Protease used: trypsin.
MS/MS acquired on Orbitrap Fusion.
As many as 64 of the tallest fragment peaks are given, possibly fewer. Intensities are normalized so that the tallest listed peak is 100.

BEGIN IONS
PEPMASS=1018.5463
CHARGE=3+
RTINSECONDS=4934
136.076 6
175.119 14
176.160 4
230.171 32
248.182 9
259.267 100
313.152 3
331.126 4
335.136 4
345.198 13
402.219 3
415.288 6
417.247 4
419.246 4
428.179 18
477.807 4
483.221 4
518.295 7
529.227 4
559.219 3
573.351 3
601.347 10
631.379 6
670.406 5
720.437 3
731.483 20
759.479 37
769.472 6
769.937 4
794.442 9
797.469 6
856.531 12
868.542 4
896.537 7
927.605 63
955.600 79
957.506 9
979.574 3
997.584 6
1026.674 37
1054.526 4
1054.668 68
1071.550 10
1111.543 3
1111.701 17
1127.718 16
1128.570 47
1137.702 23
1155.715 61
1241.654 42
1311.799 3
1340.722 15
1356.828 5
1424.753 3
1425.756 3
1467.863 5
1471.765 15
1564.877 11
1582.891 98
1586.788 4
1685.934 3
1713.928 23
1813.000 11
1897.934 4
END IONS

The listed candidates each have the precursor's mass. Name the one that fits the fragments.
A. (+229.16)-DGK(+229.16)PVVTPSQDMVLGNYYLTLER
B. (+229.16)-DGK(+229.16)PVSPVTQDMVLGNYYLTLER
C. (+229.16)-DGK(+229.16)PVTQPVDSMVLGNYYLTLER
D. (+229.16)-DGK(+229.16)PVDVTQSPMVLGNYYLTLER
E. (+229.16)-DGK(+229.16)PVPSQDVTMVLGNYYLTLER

Final answer: A, (+229.16)-DGK(+229.16)PVVTPSQDMVLGNYYLTLER.

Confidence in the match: 99%
Annotated peaks: imm Y at 136.076, y1+ at 175.119, cleaved tag at 230.171, int PSQ at 313.152, int SQD at 331.126, int GNY at 335.136, b1+ at 345.198, b2+ at 402.219, int GK(+229.16) at 415.288, y3+ at 417.247, int PSQD at 428.179, y4+ at 518.295, int PSQDM at 559.219, y5+ at 631.379, b9++ at 670.406, a3+ at 731.483, b3+ at 759.479, y6+ at 794.442, b4+ at 856.531, a5+ at 927.605, b5+ at 955.600, y7+ at 957.506, a6+ at 1026.674, y8-NH3+ at 1054.526, b6+ at 1054.668, y8+ at 1071.550, y9-NH3+ at 1111.543, a7+ at 1127.718, y9+ at 1128.570, b7-H2O+ at 1137.702, b7+ at 1155.715, y10+ at 1241.654, y11+ at 1340.722, b10+ at 1467.863, y12+ at 1471.765, b11-H2O+ at 1564.877, b11+ at 1582.891, y13+ at 1586.788, a12+ at 1685.934, b12+ at 1713.928, b13+ at 1813.000